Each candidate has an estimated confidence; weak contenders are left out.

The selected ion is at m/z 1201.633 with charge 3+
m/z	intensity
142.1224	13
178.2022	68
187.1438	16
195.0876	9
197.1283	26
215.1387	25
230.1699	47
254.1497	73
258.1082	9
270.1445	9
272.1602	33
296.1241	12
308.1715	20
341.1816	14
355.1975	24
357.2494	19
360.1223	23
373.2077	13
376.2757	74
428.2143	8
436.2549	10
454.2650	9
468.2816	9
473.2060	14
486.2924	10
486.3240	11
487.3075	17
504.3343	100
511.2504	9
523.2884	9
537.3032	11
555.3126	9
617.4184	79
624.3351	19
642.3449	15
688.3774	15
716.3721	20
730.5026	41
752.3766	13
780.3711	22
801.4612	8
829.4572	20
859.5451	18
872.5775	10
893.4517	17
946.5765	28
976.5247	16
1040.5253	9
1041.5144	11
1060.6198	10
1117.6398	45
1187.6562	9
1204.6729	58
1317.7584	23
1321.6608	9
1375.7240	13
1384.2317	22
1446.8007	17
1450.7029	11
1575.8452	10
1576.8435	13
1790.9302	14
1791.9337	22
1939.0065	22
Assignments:
ion	m/z
y1	376.2757
y2	504.3343
y3	617.4184
y4	730.5026
y5	859.5451
y6	946.5765
y7	1060.6198
y8	1117.6398
y9	1204.6729
y10	1317.7584
y11	1446.8007
y12	1575.8452
y14	1790.9302
b2	215.1387
b3	272.1602
b5	486.2924
y2-H2O	486.3240
y2-NH3	487.3075
y9-NH3	1187.6562
b2-H2O	197.1283
b3-H2O	254.1497
b5-H2O	468.2816
b6-H2O	555.3126
b7-H2O	642.3449
a2	187.1438
internal-GH	195.0876
internal-QE	258.1082
internal-LGH	308.1715
internal-PDM[Oxidation]	360.1223
internal-TGLT	373.2077
internal-IPDM[Oxidation]	473.2060
whole tag	230.1699
y12 13C	1576.8435
y14 13C	1791.9337
Peptide matches:
1) LTGLTSSIPDM[Oxidation]ILGHLFSQEELSGNSELIQK[TMT6plex] 0.90
Modifications: oxidation on M11 and a TMT 6/10/11-plex tag on K31
Formula: C155[13C]4H261N38[15N]O53S
Calculated monoisotopic mass: 3601.8752 Da
Backbone bonds with an ion: 16 of 30
Protein match: Protein NDRG2 (Ndrg2, Q9QYG0)
Measured neutral mass: 3601.877 Da

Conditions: The biological source of the sample is Mus musculus. Protease used: trypsin. The instrument was Orbitrap Fusion Lumos, and the fragmentation method was HCD.